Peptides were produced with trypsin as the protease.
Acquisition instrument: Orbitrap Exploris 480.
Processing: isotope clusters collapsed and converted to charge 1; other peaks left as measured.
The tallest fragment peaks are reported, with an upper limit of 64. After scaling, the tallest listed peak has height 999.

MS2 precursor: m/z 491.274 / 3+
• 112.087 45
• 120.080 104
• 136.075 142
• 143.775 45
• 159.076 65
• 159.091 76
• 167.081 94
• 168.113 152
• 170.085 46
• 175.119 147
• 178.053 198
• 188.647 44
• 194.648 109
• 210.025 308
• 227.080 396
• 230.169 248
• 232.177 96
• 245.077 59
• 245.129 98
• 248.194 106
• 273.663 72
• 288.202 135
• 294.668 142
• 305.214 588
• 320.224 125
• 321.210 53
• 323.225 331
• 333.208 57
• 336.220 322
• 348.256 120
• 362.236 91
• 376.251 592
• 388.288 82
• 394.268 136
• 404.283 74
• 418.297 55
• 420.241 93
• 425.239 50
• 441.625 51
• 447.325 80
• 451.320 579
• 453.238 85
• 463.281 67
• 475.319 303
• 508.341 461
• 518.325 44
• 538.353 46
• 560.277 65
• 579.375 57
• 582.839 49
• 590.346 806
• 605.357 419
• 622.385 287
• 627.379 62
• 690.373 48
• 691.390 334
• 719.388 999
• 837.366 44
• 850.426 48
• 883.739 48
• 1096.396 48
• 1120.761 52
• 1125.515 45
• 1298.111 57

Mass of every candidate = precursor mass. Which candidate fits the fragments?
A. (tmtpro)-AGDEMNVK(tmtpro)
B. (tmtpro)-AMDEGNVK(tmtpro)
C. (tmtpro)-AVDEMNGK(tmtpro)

Candidate C: (tmtpro)-AVDEMNGK(tmtpro).

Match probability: 0.99
Ion assignments: {"b4": 719.388, "b3": 590.346, "b1": 376.251, "intact tag": 305.214, "y1": 451.320, "y2": 508.341, "y3-NH3": 605.357, "a4": 691.390, "b2": 475.319, "y3": 622.385, "a1": 348.256, "a2": 447.325, "int DE": 245.077, "b5": 850.426}